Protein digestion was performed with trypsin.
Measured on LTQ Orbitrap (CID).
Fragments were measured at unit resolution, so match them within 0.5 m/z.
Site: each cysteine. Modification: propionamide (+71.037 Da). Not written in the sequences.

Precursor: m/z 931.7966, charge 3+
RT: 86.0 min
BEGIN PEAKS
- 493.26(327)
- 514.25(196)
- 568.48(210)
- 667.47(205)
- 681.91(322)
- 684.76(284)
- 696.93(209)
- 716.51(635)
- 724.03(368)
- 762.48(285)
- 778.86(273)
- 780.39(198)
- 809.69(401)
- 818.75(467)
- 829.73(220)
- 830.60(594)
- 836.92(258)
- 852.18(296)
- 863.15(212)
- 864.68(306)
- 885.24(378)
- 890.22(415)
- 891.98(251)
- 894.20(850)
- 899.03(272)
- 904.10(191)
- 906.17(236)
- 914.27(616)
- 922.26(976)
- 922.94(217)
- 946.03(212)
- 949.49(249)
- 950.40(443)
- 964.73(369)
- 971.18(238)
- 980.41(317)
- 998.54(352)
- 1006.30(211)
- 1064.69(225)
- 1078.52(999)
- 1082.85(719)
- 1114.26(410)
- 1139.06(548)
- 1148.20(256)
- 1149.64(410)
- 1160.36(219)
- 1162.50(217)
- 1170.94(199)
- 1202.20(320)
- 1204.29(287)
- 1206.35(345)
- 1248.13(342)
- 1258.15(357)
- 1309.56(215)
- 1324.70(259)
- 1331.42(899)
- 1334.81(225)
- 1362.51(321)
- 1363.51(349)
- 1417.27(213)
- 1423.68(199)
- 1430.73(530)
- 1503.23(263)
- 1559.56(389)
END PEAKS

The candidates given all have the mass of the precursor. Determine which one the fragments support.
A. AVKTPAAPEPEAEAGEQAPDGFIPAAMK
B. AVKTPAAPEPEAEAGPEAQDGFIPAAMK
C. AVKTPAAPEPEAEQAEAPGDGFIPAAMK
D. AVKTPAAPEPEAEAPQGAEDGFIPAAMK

Which one? D, AVKTPAAPEPEAEAPQGAEDGFIPAAMK.

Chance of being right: 0.99
What each peak is:
y10 1078.52
b22^2+ 1082.85
y14^2+ 716.51
b23^2+ 1139.06
y11 1149.64
y19^2+ 964.73
y12 1206.35
y25^2+ 1248.13
b14^2+ 681.91
b14 1362.51
b20^2+ 980.41
y17^2+ 852.18
y9 949.49
y13 1334.81
b19^2+ 922.94
b12 1162.50
b6 568.48